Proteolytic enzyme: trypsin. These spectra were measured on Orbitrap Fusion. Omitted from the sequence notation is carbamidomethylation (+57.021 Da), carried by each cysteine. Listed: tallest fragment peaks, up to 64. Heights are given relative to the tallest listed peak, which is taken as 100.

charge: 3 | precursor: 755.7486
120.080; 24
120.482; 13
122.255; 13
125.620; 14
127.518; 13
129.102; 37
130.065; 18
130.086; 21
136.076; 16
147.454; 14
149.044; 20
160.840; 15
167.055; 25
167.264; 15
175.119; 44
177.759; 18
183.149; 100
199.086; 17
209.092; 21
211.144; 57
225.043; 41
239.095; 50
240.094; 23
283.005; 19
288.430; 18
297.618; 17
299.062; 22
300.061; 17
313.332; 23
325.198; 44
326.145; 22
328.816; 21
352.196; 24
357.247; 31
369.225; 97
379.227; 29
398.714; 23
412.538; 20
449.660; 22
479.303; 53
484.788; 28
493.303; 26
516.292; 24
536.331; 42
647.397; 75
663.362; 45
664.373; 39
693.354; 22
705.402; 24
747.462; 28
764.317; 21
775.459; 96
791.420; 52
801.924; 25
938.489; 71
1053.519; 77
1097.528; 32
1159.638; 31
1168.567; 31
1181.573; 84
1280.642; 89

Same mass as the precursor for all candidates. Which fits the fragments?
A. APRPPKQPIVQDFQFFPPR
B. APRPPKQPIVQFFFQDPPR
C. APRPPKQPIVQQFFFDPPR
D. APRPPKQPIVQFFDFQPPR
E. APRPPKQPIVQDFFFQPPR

A: APRPPKQPIVQDFQFFPPR. How many b and y ions does each candidate match? 14 for A, 9 for B, 9 for C, 9 for D and 12 for E.

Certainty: confident
Peak assignments: F immonium 120.080; y1 175.119; int. PI-CO 183.149; int. PI 211.144; b3 325.198; y3-NH3 352.196; y3 369.225; b7-H2O++ 379.227; b9-NH3++ 484.788; b9++ 493.303; y4 516.292; b6 647.397; y5 663.362; b12++ 664.373; a7 747.462; b7 775.459; y6 791.420; y7 938.489; y8 1053.519; y9 1181.573; y10 1280.642